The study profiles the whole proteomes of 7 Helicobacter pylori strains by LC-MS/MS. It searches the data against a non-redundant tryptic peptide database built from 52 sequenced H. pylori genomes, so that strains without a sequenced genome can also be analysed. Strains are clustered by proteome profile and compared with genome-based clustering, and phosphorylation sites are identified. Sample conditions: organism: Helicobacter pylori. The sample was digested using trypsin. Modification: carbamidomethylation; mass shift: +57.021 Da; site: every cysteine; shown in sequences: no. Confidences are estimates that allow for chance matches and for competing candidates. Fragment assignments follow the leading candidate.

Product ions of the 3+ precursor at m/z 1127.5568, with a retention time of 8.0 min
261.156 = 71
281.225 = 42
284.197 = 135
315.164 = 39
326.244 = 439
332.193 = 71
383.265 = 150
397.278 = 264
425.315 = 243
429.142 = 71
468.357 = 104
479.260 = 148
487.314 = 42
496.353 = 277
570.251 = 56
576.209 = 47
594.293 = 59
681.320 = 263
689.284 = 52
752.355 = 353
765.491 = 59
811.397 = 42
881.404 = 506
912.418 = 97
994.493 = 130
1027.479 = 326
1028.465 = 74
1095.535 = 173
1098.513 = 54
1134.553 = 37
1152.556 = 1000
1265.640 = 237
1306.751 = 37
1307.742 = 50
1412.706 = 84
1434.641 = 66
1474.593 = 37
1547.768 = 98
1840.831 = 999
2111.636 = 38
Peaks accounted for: 261.156 y2 +NK, 332.193 y3 +A, 479.260 y4 +F, 594.293 y5 +D, 681.320 y6 +S, 326.244 b3 +VIL, 425.315 b4 +V, 496.353 b5 +A, 765.491 b8 +PTA, 1306.751 b14, 315.164 y3-17, 1840.831 y16-18, 1434.641 y27-17(2+), 468.357 a5, 284.197 internal-LVA
Proposed sequence: VILVAPTAGAGDLQTDWEDFLGTLESSDFANK
Assignment confidence: probable, 90%
Other contenders: none close
Elemental formula: C151H230N36O52; Calculated monoisotopic mass: 3379.6460 Da; Observed mass: 3379.649 Da; Residues the ladder does not order: V1-L3, P6-A8, G9-Q14, T15-S26, N31-K32